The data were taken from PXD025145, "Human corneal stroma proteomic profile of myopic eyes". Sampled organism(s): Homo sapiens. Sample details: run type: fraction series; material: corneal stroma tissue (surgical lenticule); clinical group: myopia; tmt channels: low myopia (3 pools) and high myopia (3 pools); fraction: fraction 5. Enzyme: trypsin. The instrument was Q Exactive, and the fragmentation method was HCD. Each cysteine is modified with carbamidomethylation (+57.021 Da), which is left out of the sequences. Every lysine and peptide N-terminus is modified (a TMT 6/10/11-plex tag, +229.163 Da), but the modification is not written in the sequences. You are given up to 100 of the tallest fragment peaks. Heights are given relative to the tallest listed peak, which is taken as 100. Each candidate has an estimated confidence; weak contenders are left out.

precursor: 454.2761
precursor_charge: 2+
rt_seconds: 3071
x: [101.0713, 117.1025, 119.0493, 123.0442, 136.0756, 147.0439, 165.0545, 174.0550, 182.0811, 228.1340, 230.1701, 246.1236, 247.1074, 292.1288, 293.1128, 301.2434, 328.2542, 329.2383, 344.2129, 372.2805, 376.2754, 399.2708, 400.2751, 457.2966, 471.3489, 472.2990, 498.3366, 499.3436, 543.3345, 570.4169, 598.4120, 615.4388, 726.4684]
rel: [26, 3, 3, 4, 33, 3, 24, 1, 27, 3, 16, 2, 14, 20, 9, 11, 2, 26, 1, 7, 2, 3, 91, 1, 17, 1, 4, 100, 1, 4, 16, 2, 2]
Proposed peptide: VAVVAGY 0.95
Modifications: only the fixed ones; Formula: C40[13C]4H71N8[15N]O11; Precursor mass error: -0.1 ppm; Cleavages seen: 5 of 6; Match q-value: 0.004; Protein match: Adenosylhomocysteinase (AHCY, P23526); Residues: 215-221; Protein's organism: Homo sapiens; Observed mass: 906.538 Da
Labelled peaks:
b3: 499.3436
b2: 400.2751
immonium Y: 136.0756
y1: 182.0811
b1: 329.2383
y3-H2O: 292.1288
a3: 471.3489
b4: 598.4120
whole tag: 230.1701
a1: 301.2434
a2: 372.2805
a4: 570.4169
internal-VAG: 228.1340
b6: 726.4684